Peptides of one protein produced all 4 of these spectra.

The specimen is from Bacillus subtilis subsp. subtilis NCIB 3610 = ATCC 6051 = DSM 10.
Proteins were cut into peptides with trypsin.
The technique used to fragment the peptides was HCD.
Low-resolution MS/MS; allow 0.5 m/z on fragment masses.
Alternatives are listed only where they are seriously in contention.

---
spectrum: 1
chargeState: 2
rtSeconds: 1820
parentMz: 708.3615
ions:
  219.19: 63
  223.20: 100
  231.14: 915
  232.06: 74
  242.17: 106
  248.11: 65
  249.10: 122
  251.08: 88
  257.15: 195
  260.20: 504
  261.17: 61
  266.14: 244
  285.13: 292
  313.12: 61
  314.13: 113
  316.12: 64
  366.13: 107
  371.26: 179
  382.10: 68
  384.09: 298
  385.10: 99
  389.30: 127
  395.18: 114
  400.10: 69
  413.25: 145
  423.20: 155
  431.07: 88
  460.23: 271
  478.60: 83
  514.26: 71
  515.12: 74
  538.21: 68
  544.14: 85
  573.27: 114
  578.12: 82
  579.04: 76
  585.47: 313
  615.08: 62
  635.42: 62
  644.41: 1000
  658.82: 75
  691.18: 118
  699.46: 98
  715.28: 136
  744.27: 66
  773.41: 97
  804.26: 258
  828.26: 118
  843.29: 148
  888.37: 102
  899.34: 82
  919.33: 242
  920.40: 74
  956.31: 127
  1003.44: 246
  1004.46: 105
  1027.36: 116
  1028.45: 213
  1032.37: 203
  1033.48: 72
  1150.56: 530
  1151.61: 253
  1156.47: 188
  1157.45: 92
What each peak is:
260.20  y2 +LK
389.30  y3 +E
460.23  y4 +A
573.27  y5 +L
644.41  y6 +A
773.41  y7 +E
888.37  y8 +D
1003.44  y9 +D
1150.56  y10 +F
266.14  b2 +KH
413.25  b3 +F
843.29  b7
956.31  b8 +L
1027.36  b9 +A
514.26  b9 2+
1156.47  b10 +E
242.17  y2-H2O
371.26  y3-H2O
248.11  b2-H2O
249.10  b2-NH3
395.18  b3-H2O
744.27  a6
699.46  p-H2O 2+
1004.46  y9 M+1
1151.61  y10 M+1
1157.45  b10 M+1
Candidate peptides:
1) KHFDDEALAELK | almost certain

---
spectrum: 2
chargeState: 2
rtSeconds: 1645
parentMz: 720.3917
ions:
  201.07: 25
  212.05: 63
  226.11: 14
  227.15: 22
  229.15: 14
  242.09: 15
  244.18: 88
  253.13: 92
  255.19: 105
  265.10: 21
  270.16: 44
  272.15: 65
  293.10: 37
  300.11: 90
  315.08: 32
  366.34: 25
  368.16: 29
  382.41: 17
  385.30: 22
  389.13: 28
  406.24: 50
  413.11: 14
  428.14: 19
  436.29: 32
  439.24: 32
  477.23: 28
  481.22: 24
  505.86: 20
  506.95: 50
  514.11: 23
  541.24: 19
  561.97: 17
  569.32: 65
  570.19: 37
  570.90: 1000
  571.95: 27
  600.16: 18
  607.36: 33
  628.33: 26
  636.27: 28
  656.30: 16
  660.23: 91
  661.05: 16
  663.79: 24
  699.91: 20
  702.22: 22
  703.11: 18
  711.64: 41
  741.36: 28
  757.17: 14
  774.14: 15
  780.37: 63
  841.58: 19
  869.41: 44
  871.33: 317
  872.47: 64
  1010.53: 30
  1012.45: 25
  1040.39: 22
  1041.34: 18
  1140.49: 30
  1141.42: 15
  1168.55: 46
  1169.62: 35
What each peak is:
660.23  y5
871.33  y7 +PN
436.29  y7 2+
570.90  y9 2+ +LR
628.33  y10 2+ +D
663.79  y11 2+ +A
300.11  b3 +IAD
569.32  b5 +LR
780.37  b7 +PN
1040.39  b9 +PY
1168.55  b10 +Q
255.19  y2-NH3
1010.53  y8-NH3
385.30  a4
661.05  y5 M+1
872.47  y7 M+1
1041.34  b9 M+1
1169.62  b10 M+1
Candidate peptides:
1) IADLRPNPYQPR | almost certain

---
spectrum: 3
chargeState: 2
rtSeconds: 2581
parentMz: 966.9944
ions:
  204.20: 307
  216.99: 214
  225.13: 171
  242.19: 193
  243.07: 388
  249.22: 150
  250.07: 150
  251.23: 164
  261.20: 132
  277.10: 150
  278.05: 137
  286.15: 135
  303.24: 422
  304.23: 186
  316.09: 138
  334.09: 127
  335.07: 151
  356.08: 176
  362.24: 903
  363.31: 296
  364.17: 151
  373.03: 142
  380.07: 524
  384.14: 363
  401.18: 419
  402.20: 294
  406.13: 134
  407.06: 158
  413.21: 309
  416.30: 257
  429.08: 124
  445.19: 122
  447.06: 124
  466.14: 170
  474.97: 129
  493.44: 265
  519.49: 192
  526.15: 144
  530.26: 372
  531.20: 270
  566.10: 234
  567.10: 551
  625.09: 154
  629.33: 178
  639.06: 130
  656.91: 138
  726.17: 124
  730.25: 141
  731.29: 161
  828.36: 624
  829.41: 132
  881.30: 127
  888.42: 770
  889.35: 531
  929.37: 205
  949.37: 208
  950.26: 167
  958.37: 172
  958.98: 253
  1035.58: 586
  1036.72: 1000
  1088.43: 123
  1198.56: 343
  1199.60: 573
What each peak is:
303.24  y2 +KR
416.30  y3 +I
530.26  y4 +N
629.33  y5 +V
730.25  y6 +T
888.42  y8 +GT
1035.58  y9 +F
1198.56  y10 +Y
656.91  y11 2+ +N
216.99  b2 +ES
380.07  b3 +Y
286.15  y2-NH3
881.30  b7-NH3
889.35  y8 M+1
Candidate peptides:
1) ESYLQNYFGTTVNIKR | almost certain

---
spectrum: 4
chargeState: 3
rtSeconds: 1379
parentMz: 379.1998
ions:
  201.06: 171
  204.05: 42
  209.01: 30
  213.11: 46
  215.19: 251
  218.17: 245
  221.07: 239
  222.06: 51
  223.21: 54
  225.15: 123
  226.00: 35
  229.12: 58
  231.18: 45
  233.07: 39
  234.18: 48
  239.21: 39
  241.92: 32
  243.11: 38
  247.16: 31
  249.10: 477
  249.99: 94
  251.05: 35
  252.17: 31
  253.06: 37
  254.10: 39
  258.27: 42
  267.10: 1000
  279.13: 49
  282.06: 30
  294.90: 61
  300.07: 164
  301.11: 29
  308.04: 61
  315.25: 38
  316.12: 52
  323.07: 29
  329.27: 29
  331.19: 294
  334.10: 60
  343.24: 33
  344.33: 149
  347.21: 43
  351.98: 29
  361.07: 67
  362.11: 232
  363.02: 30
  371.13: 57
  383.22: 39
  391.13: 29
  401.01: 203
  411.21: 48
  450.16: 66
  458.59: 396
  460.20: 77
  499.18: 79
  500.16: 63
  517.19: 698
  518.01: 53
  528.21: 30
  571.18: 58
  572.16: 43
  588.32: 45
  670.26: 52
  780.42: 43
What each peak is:
331.19  y2 +RR
460.20  y3 +E
517.19  y4 +G
588.32  y5 +A
344.33  y6 2+ +V
401.01  y7 2+ +I
458.59  y8 2+ +D
221.07  b2 +GY
225.15  b4 2+ +DI
308.04  a3
518.01  y4 M+1
Candidate peptides:
1) GYDIVAGERR | almost certain

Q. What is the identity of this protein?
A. Stage 0 sporulation protein J (spo0J, P26497).

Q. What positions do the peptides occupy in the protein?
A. IADLRPNPYQPR (28-39), KHFDDEALAELK (40-51), GYDIVAGERR (71-80), ESYLQNYFGTTVNIKR (238-253).

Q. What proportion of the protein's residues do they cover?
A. 50 of 282 residues, which is 18%.